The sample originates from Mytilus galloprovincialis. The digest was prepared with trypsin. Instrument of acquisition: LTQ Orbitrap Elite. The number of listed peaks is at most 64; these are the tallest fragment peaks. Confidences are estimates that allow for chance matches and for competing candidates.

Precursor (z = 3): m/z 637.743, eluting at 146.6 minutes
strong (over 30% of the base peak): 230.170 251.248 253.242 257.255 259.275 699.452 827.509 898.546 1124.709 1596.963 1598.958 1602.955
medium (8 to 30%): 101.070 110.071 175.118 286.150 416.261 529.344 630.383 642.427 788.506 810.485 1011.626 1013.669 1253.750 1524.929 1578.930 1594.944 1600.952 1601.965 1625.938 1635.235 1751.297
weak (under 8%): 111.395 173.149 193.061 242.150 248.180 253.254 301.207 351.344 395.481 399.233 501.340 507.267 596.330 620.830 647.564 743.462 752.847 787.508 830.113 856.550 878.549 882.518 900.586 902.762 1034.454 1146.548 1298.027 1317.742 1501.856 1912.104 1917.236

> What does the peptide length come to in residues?
13 residues in total.

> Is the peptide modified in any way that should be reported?
Yes, it has a TMT 6/10/11-plex tag on the N-terminus and a TMT 6/10/11-plex tag on K2.

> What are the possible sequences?
[TMT6plex]-AK[TMT6plex]ELLAQGLLLQR [99%]

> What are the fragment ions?
898.55: y8, 230.17: whole tag, 827.51: y7, 699.45: y6, 1124.71: y10, 175.12: y1, 1253.75: y11, 1011.63: y9, 529.34: y4, 286.15: y2-NH3, 416.26: y3, 810.49: y7-NH3, 101.07: Q immonium, 642.43: y5, 1013.67: b5, 900.59: b4, 301.21: b1, 399.23: y3-NH3, 787.51: b3

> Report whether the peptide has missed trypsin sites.
1, C-terminal to K2.

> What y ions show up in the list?
y1, y3, y4, y5, y6, y7, y8, y9, y10 and y11.

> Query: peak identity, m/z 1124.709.
m/z: 1124.709 | Ion: y10 | Description: the last 10 residues (LLAQGLLLQR), charge 1+

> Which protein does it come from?
Eukaryotic translation initiation factor 3 subunit C (MGAL_10B020145, A0A8B6D4L3), residues 599 to 611.